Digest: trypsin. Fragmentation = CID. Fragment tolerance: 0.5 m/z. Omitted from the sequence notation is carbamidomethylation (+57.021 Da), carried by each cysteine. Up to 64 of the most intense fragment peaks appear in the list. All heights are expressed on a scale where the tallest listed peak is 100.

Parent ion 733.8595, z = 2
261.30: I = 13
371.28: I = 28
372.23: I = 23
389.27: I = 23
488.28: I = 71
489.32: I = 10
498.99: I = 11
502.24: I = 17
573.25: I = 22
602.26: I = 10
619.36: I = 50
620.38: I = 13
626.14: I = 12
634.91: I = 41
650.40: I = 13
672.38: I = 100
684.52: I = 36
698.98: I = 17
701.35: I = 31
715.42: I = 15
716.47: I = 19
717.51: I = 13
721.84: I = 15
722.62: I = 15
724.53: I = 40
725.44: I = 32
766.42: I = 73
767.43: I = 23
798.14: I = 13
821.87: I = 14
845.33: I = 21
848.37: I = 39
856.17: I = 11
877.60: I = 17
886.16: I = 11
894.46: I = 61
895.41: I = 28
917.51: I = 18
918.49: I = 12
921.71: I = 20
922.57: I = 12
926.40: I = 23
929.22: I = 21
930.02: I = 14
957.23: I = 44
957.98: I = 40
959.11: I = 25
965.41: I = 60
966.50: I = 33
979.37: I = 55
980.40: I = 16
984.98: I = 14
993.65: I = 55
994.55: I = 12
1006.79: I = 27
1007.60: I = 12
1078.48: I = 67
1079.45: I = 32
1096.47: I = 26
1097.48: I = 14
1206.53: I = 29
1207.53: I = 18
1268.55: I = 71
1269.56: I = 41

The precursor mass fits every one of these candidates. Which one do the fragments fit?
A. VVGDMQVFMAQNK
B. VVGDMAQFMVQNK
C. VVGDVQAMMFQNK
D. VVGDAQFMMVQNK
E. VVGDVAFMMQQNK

Choose B, VVGDMAQFMVQNK. b and y ions matched in the spectrum: 12 for A, 19 for B, 11 for C, 14 for D and 11 for E.

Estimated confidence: 99%
Ion assignments: y6 at 766.42, y4 at 488.28, y11 at 1268.55, b10 at 1078.48, y7 at 894.46, y8 at 965.41, b9 at 979.37, y5 at 619.36, y11^2 at 634.91, y11 isotope at 1269.56, parent-18^2 at 724.53, b8 at 848.37, y12^2 at 684.52, y8 isotope at 966.50, b10 isotope at 1079.45, b7 at 701.35, b11 at 1206.53, b4 at 371.28, y7 isotope at 895.41, y9 at 1096.47, y3 at 389.27, y6 isotope at 767.43, b6 at 573.25, b11 isotope at 1207.53, b5 at 502.24, b9 isotope at 980.40, y9 isotope at 1097.48, y5 isotope at 620.38, y4 isotope at 489.32, y5-17 at 602.26